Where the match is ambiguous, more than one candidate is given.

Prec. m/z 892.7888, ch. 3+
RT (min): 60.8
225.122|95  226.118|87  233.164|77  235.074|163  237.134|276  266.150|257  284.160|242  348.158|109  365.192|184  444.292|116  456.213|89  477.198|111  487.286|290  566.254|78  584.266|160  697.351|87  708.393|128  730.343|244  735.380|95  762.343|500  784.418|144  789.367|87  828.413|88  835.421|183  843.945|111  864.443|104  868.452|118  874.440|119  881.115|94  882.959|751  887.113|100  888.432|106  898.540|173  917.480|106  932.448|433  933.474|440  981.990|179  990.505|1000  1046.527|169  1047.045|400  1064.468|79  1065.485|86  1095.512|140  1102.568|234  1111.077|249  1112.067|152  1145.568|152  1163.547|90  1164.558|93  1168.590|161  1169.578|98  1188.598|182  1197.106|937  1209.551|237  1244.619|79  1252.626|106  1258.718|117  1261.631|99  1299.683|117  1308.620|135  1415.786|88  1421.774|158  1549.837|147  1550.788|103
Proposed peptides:
* [Acetyl]-LQGDQINTPHDVLVEYQQRPQR (0.35)
Fragment ions: [(1415.786, "y11"), (708.393, "y11^2+"), (882.959, "y14^2+"), (933.474, "y15^2+"), (990.505, "y16^2+"), (1047.045, "y17^2+"), (1111.077, "y18^2+"), (1168.590, "y19^2+"), (1197.106, "y20^2+"), (284.160, "b2"), (456.213, "b4"), (584.266, "b5"), (697.351, "b6"), (1299.683, "y10-NH3"), (874.440, "y14-NH3^2+"), (981.990, "y16-NH3^2+"), (1102.568, "y18-NH3^2+"), (1188.598, "y20-NH3^2+"), (1252.626, "y21-NH3^2+"), (266.150, "b2-H2O"), (566.254, "b5-H2O"), (887.113, "parent-NH3^3+"), (226.118, "internal PQ")]

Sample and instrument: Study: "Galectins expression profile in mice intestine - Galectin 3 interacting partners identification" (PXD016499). The sample is from Mus musculus. The sample: strain: C57BL/6; material: jejunum enterocytes. Digested with trypsin. MS/MS fragmentation: HCD.